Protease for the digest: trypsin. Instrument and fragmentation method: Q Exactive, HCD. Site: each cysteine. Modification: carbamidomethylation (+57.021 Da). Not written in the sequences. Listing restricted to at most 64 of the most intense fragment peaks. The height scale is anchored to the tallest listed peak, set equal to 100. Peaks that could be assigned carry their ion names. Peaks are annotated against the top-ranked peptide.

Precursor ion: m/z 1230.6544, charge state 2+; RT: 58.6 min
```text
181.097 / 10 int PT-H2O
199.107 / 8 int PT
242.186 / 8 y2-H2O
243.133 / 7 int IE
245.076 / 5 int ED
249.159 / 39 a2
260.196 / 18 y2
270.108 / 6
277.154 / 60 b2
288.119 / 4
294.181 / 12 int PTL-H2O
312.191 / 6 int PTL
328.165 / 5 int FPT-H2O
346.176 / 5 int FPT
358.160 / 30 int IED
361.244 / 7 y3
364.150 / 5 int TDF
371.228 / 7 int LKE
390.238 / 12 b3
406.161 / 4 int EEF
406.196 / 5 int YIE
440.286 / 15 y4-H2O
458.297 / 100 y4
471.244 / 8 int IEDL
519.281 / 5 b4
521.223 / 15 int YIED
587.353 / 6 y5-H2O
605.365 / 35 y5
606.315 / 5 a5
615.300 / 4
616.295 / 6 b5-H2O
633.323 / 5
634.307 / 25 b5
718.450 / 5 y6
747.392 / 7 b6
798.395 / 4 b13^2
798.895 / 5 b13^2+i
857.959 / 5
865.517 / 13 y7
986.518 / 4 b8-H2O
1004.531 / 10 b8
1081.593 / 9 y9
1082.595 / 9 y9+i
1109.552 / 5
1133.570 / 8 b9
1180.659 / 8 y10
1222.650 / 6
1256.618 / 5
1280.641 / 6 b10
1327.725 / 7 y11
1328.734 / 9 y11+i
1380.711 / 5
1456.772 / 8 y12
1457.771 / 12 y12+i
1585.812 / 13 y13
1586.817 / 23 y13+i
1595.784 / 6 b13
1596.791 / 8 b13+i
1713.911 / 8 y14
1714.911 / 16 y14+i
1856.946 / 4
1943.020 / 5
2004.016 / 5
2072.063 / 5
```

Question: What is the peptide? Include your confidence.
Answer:
#1 IYIEDLKEEFVTDFIFPTLK (99%)

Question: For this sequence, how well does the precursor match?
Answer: Expected m/z 1230.6511; deviation +2.7 ppm.

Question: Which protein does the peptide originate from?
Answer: Argininosuccinate synthase (argG, A3DBU1, Acetivibrio thermocellus), residues 60 to 79.